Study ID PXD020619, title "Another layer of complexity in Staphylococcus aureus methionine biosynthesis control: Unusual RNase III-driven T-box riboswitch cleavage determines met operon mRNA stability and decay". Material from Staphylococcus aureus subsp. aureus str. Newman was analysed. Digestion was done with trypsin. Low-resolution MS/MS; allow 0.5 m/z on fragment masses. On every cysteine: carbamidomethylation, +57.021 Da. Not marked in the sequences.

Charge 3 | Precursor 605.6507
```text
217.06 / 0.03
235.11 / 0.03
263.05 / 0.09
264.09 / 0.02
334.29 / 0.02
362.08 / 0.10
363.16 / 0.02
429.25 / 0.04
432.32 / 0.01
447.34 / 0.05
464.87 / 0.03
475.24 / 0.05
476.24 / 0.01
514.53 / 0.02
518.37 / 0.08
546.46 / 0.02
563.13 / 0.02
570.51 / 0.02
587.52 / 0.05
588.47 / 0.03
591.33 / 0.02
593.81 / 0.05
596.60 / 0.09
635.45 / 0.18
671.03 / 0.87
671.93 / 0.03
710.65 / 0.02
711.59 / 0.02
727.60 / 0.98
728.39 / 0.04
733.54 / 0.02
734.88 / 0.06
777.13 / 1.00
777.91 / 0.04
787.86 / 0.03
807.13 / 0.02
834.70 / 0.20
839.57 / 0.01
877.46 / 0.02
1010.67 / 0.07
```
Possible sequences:
  FDVIANQVGINPDREK 99%
Modifications: none
Chemical formula: C79H127N23O26
Calculated monoisotopic mass: 1813.9323 Da
Error: -1.1 ppm
Bonds covered: 6 of 15
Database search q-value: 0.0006
From protein: Amino acid ABC transporter, amino acid-binding protein (NWMN_2313, A0A0H3KAB2)
Protein's organism: Staphylococcus aureus
Observed mass: 1813.930 Da
Peak labels:
mz,ion
235.11,a2
263.05,b2
362.08,b3
363.16,b3 iso1
464.87,y8^2
475.24,b4
476.24,b4 iso1
514.53,y9^2
635.45,y11^2
671.03,y12^2
727.60,y13^2
777.13,y14^2
834.70,y15^2 or b15^2